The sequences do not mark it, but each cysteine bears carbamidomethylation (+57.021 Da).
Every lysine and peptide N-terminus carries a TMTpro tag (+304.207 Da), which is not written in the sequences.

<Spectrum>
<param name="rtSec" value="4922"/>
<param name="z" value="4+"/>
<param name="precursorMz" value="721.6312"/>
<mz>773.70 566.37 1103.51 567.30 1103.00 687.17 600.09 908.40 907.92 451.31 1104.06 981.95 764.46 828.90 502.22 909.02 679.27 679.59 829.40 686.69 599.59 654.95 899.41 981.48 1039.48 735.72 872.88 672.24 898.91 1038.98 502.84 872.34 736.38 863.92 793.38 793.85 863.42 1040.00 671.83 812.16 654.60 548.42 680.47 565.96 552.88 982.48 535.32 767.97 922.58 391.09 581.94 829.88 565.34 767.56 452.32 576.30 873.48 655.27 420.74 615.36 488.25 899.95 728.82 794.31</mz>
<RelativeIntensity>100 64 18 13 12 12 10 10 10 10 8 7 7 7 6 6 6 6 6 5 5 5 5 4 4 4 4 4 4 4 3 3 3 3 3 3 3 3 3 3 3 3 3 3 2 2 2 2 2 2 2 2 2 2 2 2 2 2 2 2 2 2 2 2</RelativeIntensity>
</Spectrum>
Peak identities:
y2 566.37
b17^2 1103.51
y2 13C 567.30
b14^2 908.40
y1 451.31
b12^2 828.90
b15^2 981.48
b16^2 1038.98
b11^2 793.38
y5 922.58
y1 13C 452.32
Shortlist: {"VLHDAYPELNEASAFDQIDK": "near certain"}
PTMs: only the fixed ones
Calculated monoisotopic mass: 2882.4947 Da
Precursor mass error: +0.3 ppm
Share of listed intensity explained: 31%
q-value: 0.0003
Protein's organism: Streptomyces formicae
Residues the ladder does not order: V1-E11, S13-A14

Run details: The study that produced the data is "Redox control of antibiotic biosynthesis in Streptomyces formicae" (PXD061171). Sample: Streptomyces formicae. Sample details: material: whole-cell biomass; medium: SFM agar; time: 5 days growth. The peptides come from proteins digested with trypsin. The peptide ions were fragmented by CID; the mass spectrometer was Orbitrap Eclipse. Fragment tolerance: 0.5 m/z.